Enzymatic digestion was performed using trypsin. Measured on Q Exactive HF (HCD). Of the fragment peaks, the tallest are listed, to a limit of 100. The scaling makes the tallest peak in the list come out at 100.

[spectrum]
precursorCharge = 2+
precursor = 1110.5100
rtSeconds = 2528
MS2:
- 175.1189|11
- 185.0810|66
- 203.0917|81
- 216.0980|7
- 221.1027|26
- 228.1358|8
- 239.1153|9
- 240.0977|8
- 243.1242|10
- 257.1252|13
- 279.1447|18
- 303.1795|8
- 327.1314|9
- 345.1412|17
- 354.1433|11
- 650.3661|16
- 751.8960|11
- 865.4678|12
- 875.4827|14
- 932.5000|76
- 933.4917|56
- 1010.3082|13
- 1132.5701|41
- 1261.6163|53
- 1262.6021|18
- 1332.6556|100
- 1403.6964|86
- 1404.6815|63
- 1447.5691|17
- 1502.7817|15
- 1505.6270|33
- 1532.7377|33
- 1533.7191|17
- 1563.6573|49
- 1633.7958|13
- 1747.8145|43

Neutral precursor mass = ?
2219.005 Da, which is the difference m/z − 1.00728 multiplied by 2.

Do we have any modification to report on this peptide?
Modified: yes (deamidation on Q12).

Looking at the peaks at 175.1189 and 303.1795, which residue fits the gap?
Gap 128.0606: glutamine (Q), residue mass 128.0586.

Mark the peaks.
y1 = 175.1189, y2 = 303.1795, y5 = 650.3661, y7 = 875.4827, y8 = 932.5000, y10 = 1132.5701, y11 = 1261.6163, y12 = 1332.6556, y13 = 1403.6964, y14 = 1532.7377, y15 = 1633.7958, y16 = 1747.8145, b3 = 345.1412, b3-H2O = 327.1314, internal NT = 216.0980, internal QQ = 257.1252

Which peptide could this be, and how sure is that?
TDQQNTEAAEAQ(+0.98)GPQFSLQR
How sure: 95%

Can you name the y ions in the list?
y1, y2, y5, y7, y8, y10, y11, y12, y13, y14, y15 and y16.

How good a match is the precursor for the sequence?
The theoretical m/z is 1110.5118, which gives an error of -1.6 ppm.

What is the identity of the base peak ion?
Peak m/z 1332.6556 -> y12: the last 12 residues (AEAQGPQFSLQR), charge 1+.